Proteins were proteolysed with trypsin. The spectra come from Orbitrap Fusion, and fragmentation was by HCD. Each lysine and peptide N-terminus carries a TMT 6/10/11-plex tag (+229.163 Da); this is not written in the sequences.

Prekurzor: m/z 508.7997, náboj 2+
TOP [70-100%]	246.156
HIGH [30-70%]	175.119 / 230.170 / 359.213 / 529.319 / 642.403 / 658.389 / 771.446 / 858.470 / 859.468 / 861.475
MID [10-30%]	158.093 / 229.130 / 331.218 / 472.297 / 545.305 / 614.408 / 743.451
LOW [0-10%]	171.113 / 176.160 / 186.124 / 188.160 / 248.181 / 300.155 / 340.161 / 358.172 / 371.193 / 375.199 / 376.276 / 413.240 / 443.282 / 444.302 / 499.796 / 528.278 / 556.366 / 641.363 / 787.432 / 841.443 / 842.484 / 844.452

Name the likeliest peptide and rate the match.
EIGLEAR (firm, 99%)

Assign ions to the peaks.
y1 175.119 | y2 246.156 | y3 375.199 | y5 545.305 | y6 658.389 | b1 359.213 | b2 472.297 | b3 529.319 | b4 642.403 | b5 771.446 | b6 842.484 | y1-NH3 158.093 | y2-NH3 229.130 | y3-NH3 358.172 | y5-NH3 528.278 | y6-NH3 641.363 | a1 331.218 | a2 444.302 | a4 614.408 | a5 743.451 | parent-H2O(2+) 499.796 | int IG 171.113 | int GLE 300.155 | int GLEA 371.193 | int IGLE 413.240 | intact tag 230.170

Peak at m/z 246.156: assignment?
The identity of the m/z 246.156 peak is y2: the last 2 residues (AR), charge 1+.

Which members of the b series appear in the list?
b1, b2, b3, b4, b5 and b6.

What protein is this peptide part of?
C-1-tetrahydrofolate synthase, cytoplasmic (pug, O96553), residues 370 to 376 (not unique: other genes encoding it, 1).